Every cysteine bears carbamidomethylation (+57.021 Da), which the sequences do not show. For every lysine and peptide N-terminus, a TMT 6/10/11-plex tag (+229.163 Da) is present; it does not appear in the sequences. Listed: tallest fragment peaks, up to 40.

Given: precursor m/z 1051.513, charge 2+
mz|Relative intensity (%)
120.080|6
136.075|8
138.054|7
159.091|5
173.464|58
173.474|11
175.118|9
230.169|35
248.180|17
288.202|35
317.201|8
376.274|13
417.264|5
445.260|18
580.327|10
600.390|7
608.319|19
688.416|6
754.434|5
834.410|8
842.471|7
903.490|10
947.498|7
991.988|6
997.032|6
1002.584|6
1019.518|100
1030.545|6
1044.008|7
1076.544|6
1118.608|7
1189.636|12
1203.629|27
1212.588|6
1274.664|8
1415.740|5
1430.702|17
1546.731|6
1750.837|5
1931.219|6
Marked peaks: 175.12 [y1 +R], 288.20 [y2 +L], 317.20 [b1 +S], 445.26 [b2 +Q], 608.32 [b3 +Y], 834.41 [b5 +PE], 947.50 [b6 +I], 1076.54 [b7 +E], 1189.64 [b8 +I], 1430.70 [y12-64], 1750.84 [b13-64], 417.26 [a2], 580.33 [a3], 1019.52 [prec-64^2+], 120.08 [F immonium], 136.08 [Y immonium], 230.17 [intact tag]
Candidates: {"SQYPEIEIM(+15.99)SFEDLR": 0.99}
Mods: oxidation on M9
Molecular formula: C90[13C]4H145N20[15N]O31S
Calculated monoisotopic mass: 2101.0241 Da
Intensity explained: 56%
Backbone bonds with an ion: 9 of 14
Source protein: AMP-dependent synthetase/ligase domain-containing protein (CTHT_0030170, G0S3P9)
Measured neutral mass: 2101.011 Da
Order not fixed by the main ion series: P4-E5, M9-D13

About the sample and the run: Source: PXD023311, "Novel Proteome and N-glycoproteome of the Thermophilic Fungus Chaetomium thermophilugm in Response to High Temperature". Origin (species): Thermochaetoides thermophila. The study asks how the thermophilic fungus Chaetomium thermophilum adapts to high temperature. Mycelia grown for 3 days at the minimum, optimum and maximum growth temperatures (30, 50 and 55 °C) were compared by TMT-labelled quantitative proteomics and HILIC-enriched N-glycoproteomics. The proteins had been digested by trypsin. Run on Q Exactive Plus, fragmented with HCD.